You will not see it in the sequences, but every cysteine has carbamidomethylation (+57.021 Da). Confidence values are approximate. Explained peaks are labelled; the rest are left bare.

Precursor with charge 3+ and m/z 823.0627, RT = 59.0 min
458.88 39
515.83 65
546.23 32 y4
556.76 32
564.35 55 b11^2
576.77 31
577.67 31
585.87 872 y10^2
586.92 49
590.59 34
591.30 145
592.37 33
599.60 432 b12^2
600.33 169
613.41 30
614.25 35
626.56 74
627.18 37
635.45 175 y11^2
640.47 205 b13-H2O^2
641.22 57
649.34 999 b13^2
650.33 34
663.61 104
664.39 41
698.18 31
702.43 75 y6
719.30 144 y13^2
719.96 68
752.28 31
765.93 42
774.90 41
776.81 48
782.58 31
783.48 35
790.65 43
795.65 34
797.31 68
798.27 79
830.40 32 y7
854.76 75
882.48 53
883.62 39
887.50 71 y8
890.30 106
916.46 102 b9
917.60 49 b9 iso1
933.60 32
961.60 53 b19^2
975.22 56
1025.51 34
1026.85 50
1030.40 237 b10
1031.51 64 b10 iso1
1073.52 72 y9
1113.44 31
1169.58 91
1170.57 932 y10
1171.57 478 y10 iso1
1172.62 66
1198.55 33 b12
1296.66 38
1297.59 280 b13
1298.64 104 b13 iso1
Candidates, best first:
* RGN(deam)AGDCLANPAVPWGQGVEIER: favoured, 75%
* RGNAGDCLAN(deam)PAVPWGQGVEIER: outside chance, 15%
Measured neutral mass: 2466.166 Da

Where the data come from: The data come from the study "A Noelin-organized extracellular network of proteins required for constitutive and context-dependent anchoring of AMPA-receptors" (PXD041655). Species in the dataset: Mus musculus and Rattus norvegicus. Enzyme used for proteolysis: trypsin. These are CID spectra. Fragment tolerance: 0.5 m/z.